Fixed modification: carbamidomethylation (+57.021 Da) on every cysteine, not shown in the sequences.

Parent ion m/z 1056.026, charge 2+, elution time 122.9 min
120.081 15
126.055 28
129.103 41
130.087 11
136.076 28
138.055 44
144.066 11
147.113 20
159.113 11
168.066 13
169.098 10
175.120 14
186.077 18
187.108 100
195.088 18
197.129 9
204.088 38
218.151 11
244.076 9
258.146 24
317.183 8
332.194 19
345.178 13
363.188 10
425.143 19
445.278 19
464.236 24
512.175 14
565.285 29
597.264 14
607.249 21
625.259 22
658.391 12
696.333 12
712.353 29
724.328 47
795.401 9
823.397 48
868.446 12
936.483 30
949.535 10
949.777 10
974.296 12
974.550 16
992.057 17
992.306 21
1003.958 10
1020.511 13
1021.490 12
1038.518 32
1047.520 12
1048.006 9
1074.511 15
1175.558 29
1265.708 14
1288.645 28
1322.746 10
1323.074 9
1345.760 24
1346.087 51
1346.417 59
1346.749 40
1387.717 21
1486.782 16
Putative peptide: HGDDSIVVITGDEDNVLNAK
Posterior probability: 99%
Modifications: none
Molecular formula: C88H143N25O35
Backbone bonds with an ion: 13 of 19
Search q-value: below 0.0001
Source protein: K Homology domain-containing protein (A0A8R2QUL6)
Organism: Bombyx mori
Residues whose order the peaks leave open: H1-G2, G11-D14, N15-V16
Peak annotations: y1-H2O (129.10) | y1-NH3 (130.09) | y1 (147.11) | b2 (195.09) | y2 (218.15) | y3 (332.19) | b4 (425.14) | y4 (445.28) | b5 (512.18) | a6 (597.26) | b6-H2O (607.25) | b6 (625.26) | y6 (658.39) | a7 (696.33) | b7 (724.33) | a8 (795.40) | b8 (823.40) | b9 (936.48) | y10 (1074.51) | y11 (1175.56) | y12 (1288.65) | y13 (1387.72) | y14 (1486.78)

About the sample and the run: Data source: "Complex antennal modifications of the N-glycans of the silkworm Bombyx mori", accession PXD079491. The material is from Bombyx mori. Digest: trypsin. For these measurements the instrument was Q Exactive HF and fragmentation was done by HCD.